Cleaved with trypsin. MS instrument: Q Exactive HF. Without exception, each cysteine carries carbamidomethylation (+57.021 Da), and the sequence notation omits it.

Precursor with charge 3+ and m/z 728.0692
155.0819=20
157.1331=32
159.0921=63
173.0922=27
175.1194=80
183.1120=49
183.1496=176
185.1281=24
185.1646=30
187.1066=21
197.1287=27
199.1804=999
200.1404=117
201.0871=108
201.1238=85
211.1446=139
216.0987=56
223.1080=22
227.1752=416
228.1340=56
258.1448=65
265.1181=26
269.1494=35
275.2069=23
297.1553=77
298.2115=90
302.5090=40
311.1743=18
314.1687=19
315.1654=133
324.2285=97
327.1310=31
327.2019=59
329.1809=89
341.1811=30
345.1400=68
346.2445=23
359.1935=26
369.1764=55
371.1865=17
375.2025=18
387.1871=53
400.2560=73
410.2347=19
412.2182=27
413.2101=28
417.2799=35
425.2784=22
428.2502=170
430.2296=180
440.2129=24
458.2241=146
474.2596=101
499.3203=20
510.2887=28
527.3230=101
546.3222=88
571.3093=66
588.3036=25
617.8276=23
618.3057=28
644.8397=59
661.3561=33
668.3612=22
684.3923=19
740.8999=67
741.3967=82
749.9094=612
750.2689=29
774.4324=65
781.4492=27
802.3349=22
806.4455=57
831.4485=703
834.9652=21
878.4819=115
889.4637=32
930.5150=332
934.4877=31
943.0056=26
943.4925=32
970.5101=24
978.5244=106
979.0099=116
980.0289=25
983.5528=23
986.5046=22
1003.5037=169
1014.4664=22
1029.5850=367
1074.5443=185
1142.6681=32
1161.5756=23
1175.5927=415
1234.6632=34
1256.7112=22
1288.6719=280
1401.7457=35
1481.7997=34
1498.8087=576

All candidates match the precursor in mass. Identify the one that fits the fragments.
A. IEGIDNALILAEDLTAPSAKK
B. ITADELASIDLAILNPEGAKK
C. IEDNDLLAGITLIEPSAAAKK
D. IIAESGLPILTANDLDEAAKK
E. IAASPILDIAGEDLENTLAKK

D; IIAESGLPILTANDLDEAAKK.

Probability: 0.99
Assignments:
y2 275.2069
y3 346.2445
y4 417.2799
y5 546.3222
y6 661.3561
y7 774.4324
y8 889.4637
y9 1003.5037
y10 1074.5443
y11 1175.5927
y11^2+ 588.3036
y12 1288.6719
y12^2+ 644.8397
y13 1401.7457
y14 1498.8087
y14^2+ 749.9094
y15^2+ 806.4455
y16^2+ 834.9652
y17^2+ 878.4819
y18^2+ 943.0056
y19^2+ 978.5244
b2 227.1752
b3 298.2115
b6 571.3093
b7 684.3923
b8 781.4492
y4-17 400.2560
y14-17 1481.7997
y14-18^2+ 740.8999
y14-17^2+ 741.3967
y18-17^2+ 934.4877
a2 199.1804
internal TA-18 155.0819
internal IA-28 157.1331
internal TA 173.0922
internal LP-28 183.1496
internal IA 185.1281
internal AK 200.1404
internal AE 201.0871
internal LP 211.1446
internal SGL 258.1448
internal IAE 314.1687
internal LPI 324.2285
internal AESG 345.1400
internal ESGL 387.1871
internal PILT 425.2784
Likely interfering peptide: VTNIVVPQLNGFR (2+, m/z 728.92): y1 175.1194, b2 201.1238, b3 315.1654, b4 428.2502, y7 831.4485, y8 930.5150, y9 1029.5850, y10 1142.6681, y11 1256.7112